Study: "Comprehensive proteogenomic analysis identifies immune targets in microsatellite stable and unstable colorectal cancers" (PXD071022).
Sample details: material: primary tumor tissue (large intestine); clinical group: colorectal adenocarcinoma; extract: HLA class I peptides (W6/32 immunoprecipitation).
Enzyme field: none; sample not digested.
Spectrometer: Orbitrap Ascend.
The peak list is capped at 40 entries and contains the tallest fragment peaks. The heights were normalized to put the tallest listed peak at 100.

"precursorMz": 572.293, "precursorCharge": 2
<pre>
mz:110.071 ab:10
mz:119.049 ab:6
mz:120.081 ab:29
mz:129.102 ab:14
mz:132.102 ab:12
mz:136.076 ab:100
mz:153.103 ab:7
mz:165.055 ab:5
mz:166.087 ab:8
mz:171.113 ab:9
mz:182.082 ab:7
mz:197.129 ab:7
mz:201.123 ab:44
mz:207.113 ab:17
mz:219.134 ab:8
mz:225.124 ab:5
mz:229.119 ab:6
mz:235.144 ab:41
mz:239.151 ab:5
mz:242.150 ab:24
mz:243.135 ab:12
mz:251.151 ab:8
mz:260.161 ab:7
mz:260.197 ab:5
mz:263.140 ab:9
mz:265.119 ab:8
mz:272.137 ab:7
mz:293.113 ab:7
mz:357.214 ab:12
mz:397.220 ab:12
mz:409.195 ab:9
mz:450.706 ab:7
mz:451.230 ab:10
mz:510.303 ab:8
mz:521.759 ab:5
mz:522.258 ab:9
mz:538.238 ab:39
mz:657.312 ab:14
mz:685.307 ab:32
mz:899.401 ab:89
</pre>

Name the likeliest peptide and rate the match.
  RDHEFVDIL, 0.99

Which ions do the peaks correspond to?
y1 at 132.102, b2 at 272.137, b3 at 409.195, b4 at 538.238, b5 at 685.307, b7 at 899.401, a5 at 657.312, imm. H at 110.071, imm. F at 120.081

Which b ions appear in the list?
b2, b3, b4, b5 and b7.

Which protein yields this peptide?
Receptor-type tyrosine-protein phosphatase O (PTPRO, Q16827), residues 1157 to 1165.